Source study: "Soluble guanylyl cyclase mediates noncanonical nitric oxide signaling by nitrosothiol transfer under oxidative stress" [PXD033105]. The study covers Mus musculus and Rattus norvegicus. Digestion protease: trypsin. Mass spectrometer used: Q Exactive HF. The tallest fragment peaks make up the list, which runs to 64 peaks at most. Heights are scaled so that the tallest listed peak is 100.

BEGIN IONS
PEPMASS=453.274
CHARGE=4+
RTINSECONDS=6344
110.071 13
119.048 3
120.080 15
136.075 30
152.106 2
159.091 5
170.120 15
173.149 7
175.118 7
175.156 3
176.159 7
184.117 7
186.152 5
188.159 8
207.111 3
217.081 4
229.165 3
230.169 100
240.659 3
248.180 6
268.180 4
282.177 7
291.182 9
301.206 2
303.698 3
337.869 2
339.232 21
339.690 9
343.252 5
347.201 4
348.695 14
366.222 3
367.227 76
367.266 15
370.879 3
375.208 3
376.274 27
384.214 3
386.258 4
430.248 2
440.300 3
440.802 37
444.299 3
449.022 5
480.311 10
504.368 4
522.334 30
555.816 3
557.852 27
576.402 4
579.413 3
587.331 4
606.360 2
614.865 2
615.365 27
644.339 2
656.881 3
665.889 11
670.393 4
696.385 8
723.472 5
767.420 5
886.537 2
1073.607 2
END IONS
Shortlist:
* [+229.1629]-HLTDAYFK[+229.1629]K[+229.1629] [very strong]
PTMs: a TMT 6/10/11-plex tag on the N-terminus, a TMT 6/10/11-plex tag on K8 and a TMT 6/10/11-plex tag on K9; Monoisotopic mass: 1809.0757 Da; Share of listed intensity explained: 78%; Bond coverage: 8 of 8; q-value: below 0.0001; Stretches of unproven order: none
Fragment annotation: 376.27 y1, 367.27 y2^2, 440.80 y3^2, 522.33 y4^2, 557.85 y5^2, 615.37 y6^2, 665.89 y7^2, 367.23 b1, 184.12 b1^2, 480.31 b2, 240.66 b2^2, 291.18 b3^2, 696.39 b4, 348.70 b4^2, 767.42 b5, 384.21 b5^2, 606.36 y6-H2O^2, 656.88 y7-H2O^2, 282.18 b3-H2O^2, 339.69 b4-H2O^2, 375.21 b5-H2O^2, 339.23 a1, 449.02 precursor-NH3^4, 217.08 int TD, 110.07 immonium H, 120.08 immonium F, 136.08 immonium Y, 230.17 tag ion